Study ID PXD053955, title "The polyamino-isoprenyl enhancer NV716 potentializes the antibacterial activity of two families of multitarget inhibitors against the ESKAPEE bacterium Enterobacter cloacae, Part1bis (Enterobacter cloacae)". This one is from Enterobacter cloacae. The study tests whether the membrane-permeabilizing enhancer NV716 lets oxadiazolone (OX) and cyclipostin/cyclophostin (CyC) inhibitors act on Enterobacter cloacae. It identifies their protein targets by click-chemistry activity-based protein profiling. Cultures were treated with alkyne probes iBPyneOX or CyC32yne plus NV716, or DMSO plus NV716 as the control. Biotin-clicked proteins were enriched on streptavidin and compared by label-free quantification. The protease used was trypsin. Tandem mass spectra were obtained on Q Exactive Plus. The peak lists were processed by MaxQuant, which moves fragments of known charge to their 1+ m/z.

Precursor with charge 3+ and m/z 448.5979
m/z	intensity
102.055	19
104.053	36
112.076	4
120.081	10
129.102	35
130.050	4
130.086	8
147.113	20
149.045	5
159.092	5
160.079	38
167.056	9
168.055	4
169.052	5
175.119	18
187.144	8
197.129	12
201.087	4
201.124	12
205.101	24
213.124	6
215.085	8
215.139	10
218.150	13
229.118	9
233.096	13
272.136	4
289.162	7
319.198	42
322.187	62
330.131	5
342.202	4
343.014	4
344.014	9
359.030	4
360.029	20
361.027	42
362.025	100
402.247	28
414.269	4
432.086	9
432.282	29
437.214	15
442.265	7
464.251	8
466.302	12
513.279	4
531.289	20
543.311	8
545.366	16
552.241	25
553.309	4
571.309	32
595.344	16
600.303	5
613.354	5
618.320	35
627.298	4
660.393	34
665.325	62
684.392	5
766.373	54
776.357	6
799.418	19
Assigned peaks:
- y1, 147.11
- y2, 218.15
- y3, 319.20
- y4, 432.28
- y5, 545.37
- y6, 660.39
- b4, 442.27
- b5, 571.31
- b6, 684.39
- b7, 799.42
- y1-H2O, 129.10
- y1-NH3, 130.09
- y2-NH3, 201.12
- y4-H2O, 414.27
- y6-NH3²⁺, 322.19
- b4-NH3²⁺, 213.12
- a5, 543.31
- internal AEE, 330.13
- internal LDL, 342.20
- imm E, 102.06
What it could be: {"KIAEELDLITAK": 0.99}
PTMs: none; Monoisotopic mass: 1342.7708 Da; Share of listed intensity explained: 34%; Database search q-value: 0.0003; Organism: Enterobacter cloacae